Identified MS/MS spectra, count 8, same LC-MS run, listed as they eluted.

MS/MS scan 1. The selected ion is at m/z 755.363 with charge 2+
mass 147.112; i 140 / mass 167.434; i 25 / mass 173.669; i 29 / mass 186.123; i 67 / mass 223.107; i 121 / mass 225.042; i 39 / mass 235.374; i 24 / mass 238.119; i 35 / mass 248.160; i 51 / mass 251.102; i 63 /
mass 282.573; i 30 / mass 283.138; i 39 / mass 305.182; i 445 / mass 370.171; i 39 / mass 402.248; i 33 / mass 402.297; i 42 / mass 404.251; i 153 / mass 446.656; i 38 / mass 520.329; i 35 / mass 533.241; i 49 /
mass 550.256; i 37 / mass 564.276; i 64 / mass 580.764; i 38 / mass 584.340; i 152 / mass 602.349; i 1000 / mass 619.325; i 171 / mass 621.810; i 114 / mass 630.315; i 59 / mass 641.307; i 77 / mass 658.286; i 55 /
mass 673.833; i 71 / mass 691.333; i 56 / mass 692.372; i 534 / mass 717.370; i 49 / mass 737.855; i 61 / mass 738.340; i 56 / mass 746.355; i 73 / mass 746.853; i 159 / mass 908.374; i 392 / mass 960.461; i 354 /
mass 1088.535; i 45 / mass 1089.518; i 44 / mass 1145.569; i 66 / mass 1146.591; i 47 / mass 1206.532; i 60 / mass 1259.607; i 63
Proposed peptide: YSNGKNEDPTVGTK
P(correct): 0.99
Close rivals: none close
Mods: none
Share of listed intensity explained: 68%
Source protein: Major outer membrane protein (Bd0427, Q6MQN4)
Peaks accounted for: 602.349 y6, 305.182 y3, 908.374 b8, 960.461 y9, 746.853 precursor-17^2, 404.251 y4, 584.340 y6-18, 147.112 y1, 223.107 a2, 621.810 y12-17^2, 746.355 precursor-18^2, 673.833 y13^2, 186.123 int. GK, 1145.569 y11, 251.102 b2, 1259.607 y12, 630.315 y12^2, 248.160 y2, 533.241 b5-17, 717.370 y7, 550.256 b5

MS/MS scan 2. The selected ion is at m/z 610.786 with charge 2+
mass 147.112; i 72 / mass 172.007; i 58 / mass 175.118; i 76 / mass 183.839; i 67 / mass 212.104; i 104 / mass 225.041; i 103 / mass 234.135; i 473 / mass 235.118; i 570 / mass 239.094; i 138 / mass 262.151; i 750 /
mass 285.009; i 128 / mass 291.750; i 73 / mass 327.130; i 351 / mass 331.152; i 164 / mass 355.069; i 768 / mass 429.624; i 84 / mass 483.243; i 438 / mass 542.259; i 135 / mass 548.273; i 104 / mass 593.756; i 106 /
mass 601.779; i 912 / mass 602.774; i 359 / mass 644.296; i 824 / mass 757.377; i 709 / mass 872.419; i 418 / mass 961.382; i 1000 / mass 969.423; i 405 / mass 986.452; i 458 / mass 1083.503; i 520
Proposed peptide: HPNDIPENER
P(correct): 0.99
Close rivals: none close
Mods: none
Share of listed intensity explained: 54%
Source protein: succinate dehydrogenase (sdhA, A0A150WD54)
Peaks accounted for: 601.779 precursor-18^2, 644.296 y5, 757.377 y6, 235.118 b2, 1083.503 y9, 986.452 y8, 872.419 y7, 969.423 y8-17, 327.130 int. PND, 331.152 b3-18, 542.259 y9^2, 212.104 int. PN, 175.118 y1

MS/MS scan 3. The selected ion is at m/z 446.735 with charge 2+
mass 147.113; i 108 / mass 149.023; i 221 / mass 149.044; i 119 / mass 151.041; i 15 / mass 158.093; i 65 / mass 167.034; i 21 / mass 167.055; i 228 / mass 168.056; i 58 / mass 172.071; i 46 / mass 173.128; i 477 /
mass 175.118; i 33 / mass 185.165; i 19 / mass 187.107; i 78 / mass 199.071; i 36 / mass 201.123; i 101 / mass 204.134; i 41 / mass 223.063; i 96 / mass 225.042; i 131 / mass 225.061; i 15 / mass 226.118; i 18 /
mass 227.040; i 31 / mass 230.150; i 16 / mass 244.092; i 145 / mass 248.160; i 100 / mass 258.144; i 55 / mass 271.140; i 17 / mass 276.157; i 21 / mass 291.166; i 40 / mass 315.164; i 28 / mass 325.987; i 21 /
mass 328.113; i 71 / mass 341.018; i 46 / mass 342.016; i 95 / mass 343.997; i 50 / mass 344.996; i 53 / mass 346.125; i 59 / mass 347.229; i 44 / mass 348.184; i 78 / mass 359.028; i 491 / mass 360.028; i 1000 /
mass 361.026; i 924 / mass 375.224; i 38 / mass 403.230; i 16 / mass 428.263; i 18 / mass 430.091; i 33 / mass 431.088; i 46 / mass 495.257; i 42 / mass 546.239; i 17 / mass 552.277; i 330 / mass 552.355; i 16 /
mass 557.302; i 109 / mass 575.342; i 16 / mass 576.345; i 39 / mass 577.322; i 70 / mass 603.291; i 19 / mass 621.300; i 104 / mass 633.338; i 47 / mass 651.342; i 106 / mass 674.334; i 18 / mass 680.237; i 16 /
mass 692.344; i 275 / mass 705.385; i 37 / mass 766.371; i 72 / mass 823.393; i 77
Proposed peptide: SLDTEVTK
P(correct): 0.99
Close rivals: none close
Mods: none
Share of listed intensity explained: 18%
Source protein: Molecular chaperone, Hsp70 family (hsp, Q6MI83)
Peaks accounted for: 173.128 a2, 692.344 y6, 147.113 y1, 201.123 b2, 248.160 y2, 577.322 y5, 347.229 y3, 674.334 y6-18, 546.239 b5, 230.150 y2-18
Likely co-fragmented peptide: AGDVGFGSGK (2+, m/z 447.72): 204.134 y2, 244.092 b3, 291.166 y3, 495.257 y5, 552.277 y6, 651.342 y7, 766.371 y8, 823.393 y9

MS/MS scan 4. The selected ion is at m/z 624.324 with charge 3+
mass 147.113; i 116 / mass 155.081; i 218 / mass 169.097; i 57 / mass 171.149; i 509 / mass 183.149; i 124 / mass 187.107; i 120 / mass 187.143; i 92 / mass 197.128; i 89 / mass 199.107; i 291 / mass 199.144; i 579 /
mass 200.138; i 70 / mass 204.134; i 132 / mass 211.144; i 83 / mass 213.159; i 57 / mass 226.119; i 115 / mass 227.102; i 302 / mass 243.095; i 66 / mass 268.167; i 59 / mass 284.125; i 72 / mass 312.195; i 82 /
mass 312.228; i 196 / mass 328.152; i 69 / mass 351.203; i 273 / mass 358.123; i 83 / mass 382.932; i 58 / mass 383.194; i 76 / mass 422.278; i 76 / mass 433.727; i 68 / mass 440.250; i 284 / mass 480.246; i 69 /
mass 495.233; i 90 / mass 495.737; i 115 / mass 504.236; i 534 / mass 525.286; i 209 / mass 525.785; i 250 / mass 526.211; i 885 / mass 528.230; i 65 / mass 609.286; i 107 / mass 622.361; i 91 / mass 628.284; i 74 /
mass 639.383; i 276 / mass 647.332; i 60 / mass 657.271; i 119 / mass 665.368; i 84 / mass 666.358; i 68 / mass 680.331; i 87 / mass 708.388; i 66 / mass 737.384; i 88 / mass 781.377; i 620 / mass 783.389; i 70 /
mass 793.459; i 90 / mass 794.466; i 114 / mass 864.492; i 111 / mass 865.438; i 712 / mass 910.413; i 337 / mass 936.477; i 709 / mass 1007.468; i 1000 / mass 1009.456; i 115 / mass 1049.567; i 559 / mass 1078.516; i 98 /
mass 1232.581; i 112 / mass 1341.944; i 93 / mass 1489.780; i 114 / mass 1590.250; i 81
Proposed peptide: AKPITQPGAPETAEEFGK
P(correct): 0.99
Close rivals: none close
Mods: none
Share of listed intensity explained: 40%
Source protein: Endonuclease MutS2 (mutS2, A0A1Z3NA11)
Peaks accounted for: 1007.468 y9, 781.377 y7, 504.236 y9^2, 910.413 y8, 440.250 int. PITQ, 639.383 b6, 351.203 y3, 204.134 y2, 187.107 y2-17, 657.271 int. PETAEE, 147.113 y1, 226.119 int. PGA, 1232.581 y12, 864.492 b9, 609.286 y5, 1078.516 y10, 622.361 b6-17, 793.459 b8, 495.233 y9-18^2, 197.128 b4-17^2, 680.331 y6, 200.138 b2, 328.152 int. PET, 480.246 y4, 528.230 int. PETAE
Likely co-fragmented peptide: VVLAGAAEDFKK (2+, m/z 624.35): 199.144 b2, 312.228 b3, 422.278 y3, 737.384 y6, 865.438 y8, 936.477 y9, 1049.567 y10

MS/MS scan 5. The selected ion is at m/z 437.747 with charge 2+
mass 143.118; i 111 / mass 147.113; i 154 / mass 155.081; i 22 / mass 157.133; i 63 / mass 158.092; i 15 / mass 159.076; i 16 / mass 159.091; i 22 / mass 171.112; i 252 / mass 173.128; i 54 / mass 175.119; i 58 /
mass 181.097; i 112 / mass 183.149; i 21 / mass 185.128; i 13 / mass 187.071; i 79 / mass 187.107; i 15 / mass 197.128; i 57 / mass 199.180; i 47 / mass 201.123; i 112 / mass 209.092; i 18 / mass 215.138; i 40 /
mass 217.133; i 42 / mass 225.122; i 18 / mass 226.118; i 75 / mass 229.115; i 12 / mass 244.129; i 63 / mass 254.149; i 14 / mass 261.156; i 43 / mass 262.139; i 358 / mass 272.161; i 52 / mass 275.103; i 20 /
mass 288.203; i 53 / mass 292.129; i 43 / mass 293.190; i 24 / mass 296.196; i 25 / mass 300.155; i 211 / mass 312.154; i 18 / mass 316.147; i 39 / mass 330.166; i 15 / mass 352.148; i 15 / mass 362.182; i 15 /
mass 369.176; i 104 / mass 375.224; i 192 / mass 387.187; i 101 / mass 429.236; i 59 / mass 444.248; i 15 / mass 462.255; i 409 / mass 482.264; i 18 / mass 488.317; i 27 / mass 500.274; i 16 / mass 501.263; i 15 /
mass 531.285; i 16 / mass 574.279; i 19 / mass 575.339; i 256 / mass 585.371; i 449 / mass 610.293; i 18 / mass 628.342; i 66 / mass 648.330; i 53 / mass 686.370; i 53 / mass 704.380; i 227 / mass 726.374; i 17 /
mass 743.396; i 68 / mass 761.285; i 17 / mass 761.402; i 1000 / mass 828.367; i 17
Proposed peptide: LGEISLDK
P(correct): 0.99
Close rivals: none close
Mods: none
Share of listed intensity explained: 70%
Source protein: Penicillin-binding protein activator (B9G79_00370, A0A1Z3N3S5)
Peaks accounted for: 761.402 y7, 462.255 y4, 262.139 y2, 575.339 y5, 171.112 b2, 704.380 y6, 300.155 b3, 375.224 y3, 147.113 y1, 201.123 int. IS, 143.118 a2, 387.187 int. GEIS, 187.071 int. GE, 743.396 y7-18, 244.129 y2-18, 429.236 precursor-17^2, 173.128 int. IS-28, 686.370 y6-18, 272.161 a3, 316.147 int. SLD, 482.264 b5-18, 312.154 int. EIS-18, 500.274 b5, 159.076 int. GE-28, 330.166 int. EIS, 444.248 y4-18

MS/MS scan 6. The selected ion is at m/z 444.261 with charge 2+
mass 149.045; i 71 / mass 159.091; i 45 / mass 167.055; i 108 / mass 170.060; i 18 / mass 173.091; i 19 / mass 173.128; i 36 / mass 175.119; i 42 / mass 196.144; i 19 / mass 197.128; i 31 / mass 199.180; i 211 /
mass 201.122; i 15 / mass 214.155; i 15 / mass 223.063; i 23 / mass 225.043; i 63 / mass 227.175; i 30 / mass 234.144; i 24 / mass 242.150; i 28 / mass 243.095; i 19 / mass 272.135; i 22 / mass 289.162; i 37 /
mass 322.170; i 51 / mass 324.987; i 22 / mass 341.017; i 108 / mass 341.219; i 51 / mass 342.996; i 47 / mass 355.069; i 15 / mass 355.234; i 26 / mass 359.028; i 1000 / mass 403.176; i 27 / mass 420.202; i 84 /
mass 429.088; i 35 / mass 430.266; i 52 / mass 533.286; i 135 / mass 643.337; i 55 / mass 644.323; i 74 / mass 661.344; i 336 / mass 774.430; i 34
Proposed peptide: LIQIMNR
P(correct): 0.99
Close rivals: none close
Mods: none
Share of listed intensity explained: 35%
Source protein: Hemerythrin-like domain-containing protein (B9G79_01835, A0A1Z3N4Q9)
Peaks accounted for: 661.344 y5, 199.180 a2, 533.286 y4, 420.202 y3, 644.323 y5-17, 175.119 y1, 289.162 y2, 774.430 y6, 227.175 b2, 403.176 y3-17, 355.234 b3, 272.135 y2-17

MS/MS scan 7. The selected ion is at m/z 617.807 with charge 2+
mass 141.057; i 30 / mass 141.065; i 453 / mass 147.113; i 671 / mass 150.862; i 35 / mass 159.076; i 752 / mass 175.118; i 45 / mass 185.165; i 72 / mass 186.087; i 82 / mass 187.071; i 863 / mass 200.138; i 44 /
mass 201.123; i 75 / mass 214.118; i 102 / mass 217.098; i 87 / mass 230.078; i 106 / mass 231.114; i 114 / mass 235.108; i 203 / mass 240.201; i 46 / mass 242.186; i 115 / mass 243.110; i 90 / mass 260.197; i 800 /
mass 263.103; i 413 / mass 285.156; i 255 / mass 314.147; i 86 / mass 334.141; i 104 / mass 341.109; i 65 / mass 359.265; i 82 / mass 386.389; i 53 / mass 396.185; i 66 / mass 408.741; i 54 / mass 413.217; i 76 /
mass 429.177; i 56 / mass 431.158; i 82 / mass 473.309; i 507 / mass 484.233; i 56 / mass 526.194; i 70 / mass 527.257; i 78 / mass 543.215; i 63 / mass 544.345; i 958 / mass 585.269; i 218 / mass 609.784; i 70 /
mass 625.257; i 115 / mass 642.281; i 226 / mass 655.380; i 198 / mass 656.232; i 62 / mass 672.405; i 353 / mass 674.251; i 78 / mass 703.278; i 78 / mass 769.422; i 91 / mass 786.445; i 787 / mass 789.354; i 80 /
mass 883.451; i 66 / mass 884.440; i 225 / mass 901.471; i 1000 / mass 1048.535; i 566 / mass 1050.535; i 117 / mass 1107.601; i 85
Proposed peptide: GEFDNQANVLK
P(correct): 0.99
Close rivals: none close
Mods: none
Share of listed intensity explained: 78%
Source protein: Peptidase M3 (B9G79_03510, A0A1Z3ND55)
Peaks accounted for: 901.471 y8, 544.345 y5, 187.071 b2, 260.197 y2, 786.445 y7, 159.076 a2, 147.113 y1, 1048.535 y9, 473.309 y4, 263.103 int. FD, 672.405 y6, 285.156 int. ANV, 884.440 y8-17, 235.108 int. FD-28, 655.380 y6-17, 242.186 y2-18, 230.078 int. DN, 334.141 b3, 214.118 int. NV, 769.422 y7-17, 243.110 int. NQ, 314.147 int. NQA, 431.158 b4-18, 186.087 int. AN, 359.265 y3, 413.217 int. QANV

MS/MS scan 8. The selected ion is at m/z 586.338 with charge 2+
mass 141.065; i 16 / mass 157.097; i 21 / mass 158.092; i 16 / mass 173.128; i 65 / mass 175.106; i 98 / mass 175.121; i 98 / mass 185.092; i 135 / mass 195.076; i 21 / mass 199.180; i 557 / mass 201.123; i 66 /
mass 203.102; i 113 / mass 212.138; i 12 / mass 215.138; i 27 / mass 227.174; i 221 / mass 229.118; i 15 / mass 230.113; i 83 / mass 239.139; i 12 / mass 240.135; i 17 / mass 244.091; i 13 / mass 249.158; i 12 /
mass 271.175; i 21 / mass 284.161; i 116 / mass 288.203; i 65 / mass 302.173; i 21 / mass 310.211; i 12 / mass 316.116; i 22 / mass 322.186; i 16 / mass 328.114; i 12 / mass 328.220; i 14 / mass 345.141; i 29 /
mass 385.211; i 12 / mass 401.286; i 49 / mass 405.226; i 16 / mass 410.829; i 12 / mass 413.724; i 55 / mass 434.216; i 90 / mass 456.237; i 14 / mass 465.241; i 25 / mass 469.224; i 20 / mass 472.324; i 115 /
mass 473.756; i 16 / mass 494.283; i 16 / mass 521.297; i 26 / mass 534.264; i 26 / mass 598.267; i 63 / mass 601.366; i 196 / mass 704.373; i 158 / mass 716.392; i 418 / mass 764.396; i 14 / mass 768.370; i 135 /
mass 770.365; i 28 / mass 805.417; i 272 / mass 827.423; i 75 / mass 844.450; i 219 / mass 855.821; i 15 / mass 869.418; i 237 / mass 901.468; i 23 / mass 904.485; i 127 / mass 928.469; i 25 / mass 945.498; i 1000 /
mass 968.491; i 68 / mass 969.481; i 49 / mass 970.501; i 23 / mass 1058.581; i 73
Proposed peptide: LITQDEAILR
P(correct): 0.99
Close rivals: none close
Mods: none
Share of listed intensity explained: 60%
Source protein: Pyruvate, phosphate dikinase (B9G79_12955, A0A1Z3NAB0)
Peaks accounted for: 945.498 y8, 199.180 a2, 716.392 y6, 227.174 b2, 844.450 y7, 601.366 y5, 472.324 y4, 175.121 y1, 230.113 int. TQ, 827.423 y7-17, 1058.581 y9, 288.203 y2, 413.724 y7-18^2, 401.286 y3, 345.141 int. TQD, 215.138 int. IT, 928.469 y8-17, 316.116 int. DEA, 271.175 y2-17, 158.092 y1-17, 328.220 b3, 244.091 int. QD, 310.211 b3-18

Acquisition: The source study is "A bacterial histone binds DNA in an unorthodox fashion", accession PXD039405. The proteins had been digested by trypsin. Fragmentation type: HCD.